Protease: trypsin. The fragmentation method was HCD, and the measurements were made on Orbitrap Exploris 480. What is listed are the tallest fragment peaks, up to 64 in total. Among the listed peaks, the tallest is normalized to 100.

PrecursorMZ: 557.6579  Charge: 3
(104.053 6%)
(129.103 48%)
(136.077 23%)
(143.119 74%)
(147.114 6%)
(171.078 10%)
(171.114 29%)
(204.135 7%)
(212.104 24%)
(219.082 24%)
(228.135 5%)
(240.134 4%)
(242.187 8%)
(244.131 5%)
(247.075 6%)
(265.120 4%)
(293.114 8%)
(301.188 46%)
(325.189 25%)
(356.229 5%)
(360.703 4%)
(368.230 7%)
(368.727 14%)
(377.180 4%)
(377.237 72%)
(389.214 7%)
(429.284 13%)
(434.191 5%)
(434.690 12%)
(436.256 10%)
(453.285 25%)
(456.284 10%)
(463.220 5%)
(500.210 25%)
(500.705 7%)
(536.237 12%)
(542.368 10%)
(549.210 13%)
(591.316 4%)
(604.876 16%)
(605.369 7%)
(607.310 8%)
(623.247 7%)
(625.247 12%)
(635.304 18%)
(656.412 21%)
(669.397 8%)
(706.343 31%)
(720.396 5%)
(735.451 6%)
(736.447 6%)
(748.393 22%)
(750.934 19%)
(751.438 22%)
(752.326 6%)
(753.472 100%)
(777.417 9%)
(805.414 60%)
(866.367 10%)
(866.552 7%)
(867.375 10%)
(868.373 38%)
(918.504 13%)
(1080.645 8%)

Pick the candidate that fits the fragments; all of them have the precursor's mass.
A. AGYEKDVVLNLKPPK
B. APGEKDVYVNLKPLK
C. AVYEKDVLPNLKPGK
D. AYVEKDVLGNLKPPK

It is C, AVYEKDVLPNLKPGK. Number of matched b and y ions: 2 for A, 1 for B, 19 for C and 13 for D.

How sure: 99%
Assigned peaks:
753.472	y7+
143.119	a2+
377.237	y7++
805.414	b7+
129.103	y1-H2O+
301.188	y3+
706.343	b6+
171.114	b2+
453.285	int(PNLK)
325.189	int(LPN)
212.104	int(PN)
136.077	Y immonium
751.438	y13++ iso1
656.412	y6+
750.934	y13++
604.876	y11++
368.727	y7-NH3++
918.504	b8+
429.284	y4+
536.237	int(YEKD)
456.284	int(KDVL)
542.368	y5+
777.417	a7+
669.397	y12++
293.114	int(YE)
1080.645	y10+
242.187	int(LK)
866.552	y8+
204.135	y2+
736.447	y7-NH3+
147.114	y1+
463.220	b4+
244.131	int(KD)
228.135	int(NL)
356.229	int(NLK)
591.316	b5+
265.120	int(YE-CO)